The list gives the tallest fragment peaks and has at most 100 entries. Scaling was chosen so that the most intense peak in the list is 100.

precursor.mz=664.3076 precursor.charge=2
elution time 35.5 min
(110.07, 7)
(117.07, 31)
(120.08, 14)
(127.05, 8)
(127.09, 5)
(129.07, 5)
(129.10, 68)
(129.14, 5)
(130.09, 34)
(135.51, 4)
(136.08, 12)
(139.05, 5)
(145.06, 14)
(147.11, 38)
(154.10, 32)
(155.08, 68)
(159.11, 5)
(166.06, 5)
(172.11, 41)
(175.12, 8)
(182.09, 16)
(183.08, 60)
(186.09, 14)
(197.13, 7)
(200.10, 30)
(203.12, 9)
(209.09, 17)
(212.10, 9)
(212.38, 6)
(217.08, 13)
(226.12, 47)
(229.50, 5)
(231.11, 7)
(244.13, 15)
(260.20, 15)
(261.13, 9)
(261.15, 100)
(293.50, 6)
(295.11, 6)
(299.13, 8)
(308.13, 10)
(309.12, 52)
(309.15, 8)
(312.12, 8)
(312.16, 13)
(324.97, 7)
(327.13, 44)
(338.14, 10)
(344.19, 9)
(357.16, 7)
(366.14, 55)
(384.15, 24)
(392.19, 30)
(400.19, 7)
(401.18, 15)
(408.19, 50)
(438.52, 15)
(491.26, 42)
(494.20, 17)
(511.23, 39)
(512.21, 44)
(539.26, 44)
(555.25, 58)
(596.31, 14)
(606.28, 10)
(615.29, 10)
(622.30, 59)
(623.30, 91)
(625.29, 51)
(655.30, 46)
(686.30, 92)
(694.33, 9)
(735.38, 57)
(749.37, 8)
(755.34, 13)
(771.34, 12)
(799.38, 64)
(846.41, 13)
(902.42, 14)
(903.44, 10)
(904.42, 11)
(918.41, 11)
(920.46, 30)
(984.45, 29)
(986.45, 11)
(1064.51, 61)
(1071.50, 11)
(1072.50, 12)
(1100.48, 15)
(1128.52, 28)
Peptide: QAGSGQLM[Oxidation]FMNK
Confidence in the match: 75%
Runners-up: QAGSGQLMFM[Oxidation]NK, probability 25%
Precursor neutral mass: 1326.601 Da
Annotation (first sequence):
mz,ion
117.07,int. GS-CO
120.08,imm. F
127.05,int. GS-H2O
129.07,int. AG
129.10,y1-H2O
130.09,y1-NH3
145.06,int. GS
147.11,y1
172.11,a2
182.09,b2-H2O
183.08,b2-NH3
186.09,int. GQ
200.10,b2
244.13,y2-NH3
261.13,int. LM[Oxidation]
261.15,y2
295.11,int. M[Oxidation]F
327.13,b4-NH3
384.15,b5-NH3
392.19,y3
400.19,y6^2+
401.18,b5
408.19,int. LM[Oxidation]F
511.23,b6-H2O
512.21,b6-NH3
539.26,y4
622.30,y5-CH4SO
625.29,b7-NH3
655.30,precursor-H2O^2+
686.30,y5
735.38,y6-CH4SO
771.34,b8-H2O
799.38,y6
918.41,b9-H2O
920.46,y8-CH4SO
984.45,y8
1064.51,y10-CH4SO
1071.50,y9
1072.50,y9 M+1
1128.52,y10

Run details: Organism of origin: Homo sapiens. Frag. method: HCD.